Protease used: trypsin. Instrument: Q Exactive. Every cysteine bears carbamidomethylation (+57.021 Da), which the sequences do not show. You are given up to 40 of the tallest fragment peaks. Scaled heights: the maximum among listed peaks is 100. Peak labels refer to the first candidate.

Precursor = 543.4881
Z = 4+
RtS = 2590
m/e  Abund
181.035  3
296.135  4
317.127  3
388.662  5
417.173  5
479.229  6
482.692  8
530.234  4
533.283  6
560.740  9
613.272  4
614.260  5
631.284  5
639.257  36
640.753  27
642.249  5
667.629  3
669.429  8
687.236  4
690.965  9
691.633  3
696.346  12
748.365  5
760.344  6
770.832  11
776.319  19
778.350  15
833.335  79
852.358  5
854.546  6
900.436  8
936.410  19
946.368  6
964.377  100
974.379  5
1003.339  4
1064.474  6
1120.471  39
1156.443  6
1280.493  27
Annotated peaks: 479.229 [y5] | 639.257 [y6] | 776.319 [y7] | 388.662 [y7^2] | 833.335 [y8] | 417.173 [y8^2] | 964.377 [y9] | 482.692 [y9^2] | 1120.471 [y11] | 560.740 [y11^2] | 1280.493 [y12] | 640.753 [y12^2] | 770.832 [y14^2] | 852.358 [y15^2] | 614.260 [y16^3] | 631.284 [b6] | 778.350 [b7] | 946.368 [y9-H2O] | 613.272 [b6-H2O] | 760.344 [b7-H2O] | 296.135 [GTH internal] | 317.127 [CGV internal]
Suggested sequence: TAGTHYFICGVMGHCSGGMK
P(correct): 0.99
Next best: none in contention
PTMs: only the fixed ones; Formula: C91H139N27O27S4; Theoretical neutral mass: 2169.9217 Da; Mass error: +0.8 ppm; Intensity explained: 79%; Cleavages seen: 11 of 19; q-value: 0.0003; Measured neutral mass: 2169.923 Da; Order not fixed by the main ion series: T1-T4, G10-V11, S16-K20